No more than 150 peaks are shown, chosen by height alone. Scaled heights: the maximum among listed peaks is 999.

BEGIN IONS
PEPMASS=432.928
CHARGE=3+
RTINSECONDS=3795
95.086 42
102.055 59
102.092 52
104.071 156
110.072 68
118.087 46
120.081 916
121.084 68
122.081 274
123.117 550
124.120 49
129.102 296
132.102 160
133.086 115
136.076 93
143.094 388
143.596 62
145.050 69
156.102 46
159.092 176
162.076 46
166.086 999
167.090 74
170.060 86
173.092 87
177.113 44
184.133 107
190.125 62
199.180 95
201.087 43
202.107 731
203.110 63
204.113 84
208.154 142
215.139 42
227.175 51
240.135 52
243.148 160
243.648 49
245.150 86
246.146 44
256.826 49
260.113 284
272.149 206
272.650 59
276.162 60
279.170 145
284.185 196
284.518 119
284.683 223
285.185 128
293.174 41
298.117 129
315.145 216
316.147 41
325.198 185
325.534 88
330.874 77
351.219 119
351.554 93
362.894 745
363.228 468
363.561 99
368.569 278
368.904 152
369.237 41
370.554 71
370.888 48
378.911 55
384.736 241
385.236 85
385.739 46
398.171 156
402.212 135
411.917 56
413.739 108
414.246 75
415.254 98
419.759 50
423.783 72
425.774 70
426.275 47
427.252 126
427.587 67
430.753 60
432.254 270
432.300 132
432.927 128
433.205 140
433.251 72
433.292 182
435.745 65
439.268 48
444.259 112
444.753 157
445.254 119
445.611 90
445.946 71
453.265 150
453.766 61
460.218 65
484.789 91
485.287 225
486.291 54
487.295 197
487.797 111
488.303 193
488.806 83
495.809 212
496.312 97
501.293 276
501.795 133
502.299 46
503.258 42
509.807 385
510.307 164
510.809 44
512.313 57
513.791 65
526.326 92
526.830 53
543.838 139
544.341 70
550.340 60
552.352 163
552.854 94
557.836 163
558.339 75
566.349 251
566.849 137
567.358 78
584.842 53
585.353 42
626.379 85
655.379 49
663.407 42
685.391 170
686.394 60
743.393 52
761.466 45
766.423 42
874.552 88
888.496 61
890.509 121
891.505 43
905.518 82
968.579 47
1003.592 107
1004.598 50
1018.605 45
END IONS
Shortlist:
1. KEYRSKLILF (90%)
Mods: none
Formula: C62H101N15O15
Theoretical neutral mass: 1295.7602 Da
Explained intensity: 27%
Bonds covered: 4 of 9
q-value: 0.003
Protein: Large ribosomal subunit protein eL13 (RPL13, P26373)
Neutral mass: 1295.762 Da
Residues whose order the peaks leave open: E2-L7
Assignments: 166.086 y1 +F; 279.170 y2 +L; 584.842 y9(2+); 905.518 b7; 453.265 b7(2+); 1018.605 b8 +I; 509.807 b8(2+); 566.349 b9(2+) +L; 240.135 b2-H2O; 888.496 b7-NH3; 444.259 b7-H2O(2+); 444.753 b7-NH3(2+); 501.293 b8-NH3(2+); 557.836 b9-NH3(2+); 427.252 parent-NH3(3+); 432.927 parent(3+); 102.055 imm E; 120.081 imm F; 136.076 imm Y; 121.084 imm F 13C; 167.090 y1 13C; 427.587 parent-NH3(3+) 13C; 445.254 b7-NH3(2+) 13C; 453.766 b7(2+) 13C; 501.795 b8-NH3(2+) 13C; 502.299 b8-NH3(2+) 13C2; 510.307 b8(2+) 13C; 510.809 b8(2+) 13C2; 558.339 b9-NH3(2+) 13C; 566.849 b9(2+) 13C

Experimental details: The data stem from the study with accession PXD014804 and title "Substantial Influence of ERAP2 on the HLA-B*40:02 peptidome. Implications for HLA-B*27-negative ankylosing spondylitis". Species of origin: Homo sapiens. Sample details: strain: HMy2.C1R transfected with HLA-B*40:02; material: B lymphoblastoid cells; extract: HLA class I-bound peptides (W6/32 immunoaffinity, acid elution). Take into account that no protease digestion was applied to these peptides. Peptides were fragmented with HCD and the spectra were recorded on Q Exactive.